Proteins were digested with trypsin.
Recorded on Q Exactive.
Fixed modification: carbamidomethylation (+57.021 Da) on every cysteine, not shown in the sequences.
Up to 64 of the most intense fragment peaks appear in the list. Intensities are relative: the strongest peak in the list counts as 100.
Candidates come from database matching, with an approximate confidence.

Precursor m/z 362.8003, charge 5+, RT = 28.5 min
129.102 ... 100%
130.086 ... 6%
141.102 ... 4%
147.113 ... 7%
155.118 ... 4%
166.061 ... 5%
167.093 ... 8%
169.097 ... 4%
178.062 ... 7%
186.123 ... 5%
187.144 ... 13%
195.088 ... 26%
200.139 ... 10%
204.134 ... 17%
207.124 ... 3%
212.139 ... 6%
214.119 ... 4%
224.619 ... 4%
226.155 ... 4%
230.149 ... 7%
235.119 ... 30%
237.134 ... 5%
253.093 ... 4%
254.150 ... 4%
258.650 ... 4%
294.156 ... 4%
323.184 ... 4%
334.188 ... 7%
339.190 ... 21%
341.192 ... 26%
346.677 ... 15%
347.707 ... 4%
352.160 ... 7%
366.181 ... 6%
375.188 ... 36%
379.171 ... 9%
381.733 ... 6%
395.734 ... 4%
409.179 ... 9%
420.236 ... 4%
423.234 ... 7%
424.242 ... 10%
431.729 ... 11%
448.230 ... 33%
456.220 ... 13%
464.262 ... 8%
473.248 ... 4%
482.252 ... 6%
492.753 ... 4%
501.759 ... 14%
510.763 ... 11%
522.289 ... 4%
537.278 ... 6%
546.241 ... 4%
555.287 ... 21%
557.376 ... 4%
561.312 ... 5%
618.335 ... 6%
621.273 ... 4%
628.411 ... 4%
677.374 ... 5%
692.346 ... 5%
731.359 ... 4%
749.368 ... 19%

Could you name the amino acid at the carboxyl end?
The residue is lysine (K).

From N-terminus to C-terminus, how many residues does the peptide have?
The peptide has 17 residues.

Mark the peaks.
- y1 +K, 147.113
- y2 +G, 204.134
- y3 +H, 341.192
- y4 +D, 456.220
- y5 +V, 555.287
- y6 +H, 692.346
- y6(2+), 346.677
- y7 +G, 749.368
- y7(2+), 375.188
- y8(2+) +I, 431.729
- y9(2+) +T, 482.252
- y10(2+) +G, 510.763
- b2 +TK, 230.149
- b4 +PH, 464.262
- b6 +VN, 677.374
- b6(2+), 339.190
- b7(2+) +I, 395.734
- b8(2+) +G, 424.242
- y1-H2O, 129.102
- y1-NH3, 130.086
- y2-H2O, 186.123
- y3-H2O, 323.184
- y5-H2O, 537.278
- y7-H2O, 731.359
- y7-H2O(2+), 366.181
- y9-H2O(2+), 473.248
- y10-H2O(2+), 501.759
- b2-H2O, 212.139
- internal-GH-CO, 167.093
- internal-GH, 195.088
- internal-PH-CO, 207.124
- internal-VN, 214.119
- internal-KP, 226.155
- internal-PH, 235.119
- internal-HV, 237.134
- internal-DH, 253.093
- internal-GHV, 294.156
- internal-PHV, 334.188
- internal-HVD, 352.160
- internal-GHVD, 409.179
- internal-PHVN, 448.230
- internal-PHVNI, 561.312
- internal-PHVNIG, 618.335

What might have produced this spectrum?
{"TKPHVNIGTIGHVDHGK": 0.99}